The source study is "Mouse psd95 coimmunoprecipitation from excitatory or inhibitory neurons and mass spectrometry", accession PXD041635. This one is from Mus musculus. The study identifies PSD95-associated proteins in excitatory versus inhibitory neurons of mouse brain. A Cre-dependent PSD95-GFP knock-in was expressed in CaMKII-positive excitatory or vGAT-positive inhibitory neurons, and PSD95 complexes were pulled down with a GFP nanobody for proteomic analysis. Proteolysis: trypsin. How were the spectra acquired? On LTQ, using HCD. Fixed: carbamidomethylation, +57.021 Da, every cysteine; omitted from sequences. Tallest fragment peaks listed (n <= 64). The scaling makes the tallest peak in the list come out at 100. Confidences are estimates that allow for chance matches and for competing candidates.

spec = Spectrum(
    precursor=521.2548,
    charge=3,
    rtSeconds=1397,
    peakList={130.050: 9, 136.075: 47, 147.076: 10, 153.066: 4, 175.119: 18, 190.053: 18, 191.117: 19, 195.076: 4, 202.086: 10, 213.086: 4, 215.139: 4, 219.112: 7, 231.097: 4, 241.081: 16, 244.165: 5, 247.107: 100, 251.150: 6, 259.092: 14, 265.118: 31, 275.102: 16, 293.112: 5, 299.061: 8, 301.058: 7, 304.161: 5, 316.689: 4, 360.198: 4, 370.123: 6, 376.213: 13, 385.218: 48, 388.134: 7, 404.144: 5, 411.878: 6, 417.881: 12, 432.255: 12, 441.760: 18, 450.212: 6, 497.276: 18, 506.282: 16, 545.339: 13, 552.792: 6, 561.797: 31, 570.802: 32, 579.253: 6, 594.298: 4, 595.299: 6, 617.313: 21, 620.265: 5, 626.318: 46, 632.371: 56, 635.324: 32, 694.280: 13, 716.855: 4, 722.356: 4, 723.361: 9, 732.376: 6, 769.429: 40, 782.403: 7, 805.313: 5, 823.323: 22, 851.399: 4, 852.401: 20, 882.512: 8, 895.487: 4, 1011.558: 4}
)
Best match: EYEEEIHSLKER
Confidence in the match: 0.99
Formula: C67H104N18O25
Theoretical neutral mass: 1560.7420 Da
Error: +0.4 ppm
Assignments: 632.37 is y5; 385.22 is y6++; 136.08 is Y immonium; 626.32 is y10-H2O++; 769.43 is y6; 635.32 is y10++; 570.80 is y9++; 561.80 is y9-H2O++; 265.12 is a2; 441.76 is y7++; 175.12 is y1; 497.28 is y8-H2O++; 506.28 is y8++; 275.10 is b2-H2O; 241.08 is internal EE-H2O; 259.09 is internal EE; 545.34 is y4; 376.21 is y6-H2O++; 432.26 is y3; 882.51 is y7; 388.13 is internal EEE; 370.12 is internal EEE-H2O; 251.15 is internal IH; 304.16 is y2; 293.11 is b2; 404.14 is b3-H2O; 316.69 is y5++; 716.86 is y11++; 231.10 is internal EE-CO; 1011.56 is y8